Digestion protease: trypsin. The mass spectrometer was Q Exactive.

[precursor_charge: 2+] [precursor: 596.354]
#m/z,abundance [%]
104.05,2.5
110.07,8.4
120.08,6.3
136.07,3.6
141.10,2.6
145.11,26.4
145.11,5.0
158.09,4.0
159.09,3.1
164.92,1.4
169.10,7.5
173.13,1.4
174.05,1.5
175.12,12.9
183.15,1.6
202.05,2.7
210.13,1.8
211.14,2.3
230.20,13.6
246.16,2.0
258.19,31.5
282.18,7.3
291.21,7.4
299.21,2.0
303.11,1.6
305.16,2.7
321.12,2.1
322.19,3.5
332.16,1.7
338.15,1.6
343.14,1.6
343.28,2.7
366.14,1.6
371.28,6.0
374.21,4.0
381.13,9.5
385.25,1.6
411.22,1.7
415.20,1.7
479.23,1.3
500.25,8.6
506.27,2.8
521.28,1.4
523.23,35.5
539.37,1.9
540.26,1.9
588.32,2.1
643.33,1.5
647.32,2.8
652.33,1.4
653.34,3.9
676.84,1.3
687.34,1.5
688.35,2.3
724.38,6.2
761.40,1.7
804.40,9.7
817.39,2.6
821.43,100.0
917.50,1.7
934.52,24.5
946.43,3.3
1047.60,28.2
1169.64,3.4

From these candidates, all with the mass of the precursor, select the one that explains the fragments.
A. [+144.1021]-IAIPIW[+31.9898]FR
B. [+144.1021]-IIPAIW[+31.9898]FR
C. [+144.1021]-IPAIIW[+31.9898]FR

B, [+144.1021]-IIPAIW[+31.9898]FR. Count of matched b and y ions: 7 for A, 11 for B and 7 for C.

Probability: 90%
Ions assigned: 120.08 = Imm-F, 141.10 = int PA-CO, 145.11 = whole tag, 158.09 = y1-NH3, 159.09 = Imm-W, 169.10 = int PA, 175.12 = y1, 183.15 = int IP-CO, 211.14 = int IP, 230.20 = a1, 258.19 = b1, 282.18 = int IPA, 305.16 = y2-NH3, 322.19 = y2, 332.16 = int IW[+31.9898], 338.15 = int W[+31.9898]F-CO, 343.28 = a2, 366.14 = int W[+31.9898]F, 371.28 = b2, 411.22 = y6++, 479.23 = int IW[+31.9898]F, 500.25 = int PAIW[+31.9898], 523.23 = y3-NH3, 539.37 = b4, 540.26 = y3, 647.32 = int PAIW[+31.9898]F, 653.34 = y4, 724.38 = y5, 804.40 = y6-NH3, 821.43 = y6, 934.52 = y7